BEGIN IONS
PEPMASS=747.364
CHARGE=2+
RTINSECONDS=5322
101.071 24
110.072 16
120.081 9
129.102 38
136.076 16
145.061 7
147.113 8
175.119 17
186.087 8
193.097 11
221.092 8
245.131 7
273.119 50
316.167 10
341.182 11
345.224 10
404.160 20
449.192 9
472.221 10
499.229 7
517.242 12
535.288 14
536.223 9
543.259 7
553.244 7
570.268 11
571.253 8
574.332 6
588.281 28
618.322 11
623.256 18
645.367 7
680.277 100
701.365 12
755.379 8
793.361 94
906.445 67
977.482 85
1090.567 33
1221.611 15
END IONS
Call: SGQMLAIIGSSGC(cam)GR
Reliability: 0.99
Modified residues: carbamidomethylation on C13; Calculated monoisotopic mass: 1492.7126 Da; Matched intensity: 77%; Bond coverage: 11 of 14; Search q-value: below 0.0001; From protein: ATP-binding cassette sub-family G member 8 (Abcg8, Q9DBM0); Neutral mass: 1492.713 Da; Order not fixed by the main ion series: S1-G2, G12-G14
Fragment matches:
m/z 101.071: imm. Q
m/z 145.061: b2
m/z 175.119: y1
m/z 186.087: internal GQ
m/z 245.131: internal ML
m/z 273.119: b3
m/z 316.167: internal MLA
m/z 404.160: b4
m/z 449.192: y4
m/z 499.229: b5-H2O
m/z 517.242: b5
m/z 536.223: y5
m/z 570.268: b6-H2O
m/z 571.253: b6-NH3
m/z 588.281: b6
m/z 623.256: y6
m/z 680.277: y7
m/z 701.365: b7
m/z 793.361: y8
m/z 906.445: y9
m/z 977.482: y10
m/z 1090.567: y11
m/z 1221.611: y12

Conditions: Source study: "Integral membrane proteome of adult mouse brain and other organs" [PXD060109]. Source organism: Mus musculus. Sample details: genotype: wild type; material: intestine; extract: integral membrane fraction (carbonate-extracted); time: adult. The enzyme used for digestion was trypsin.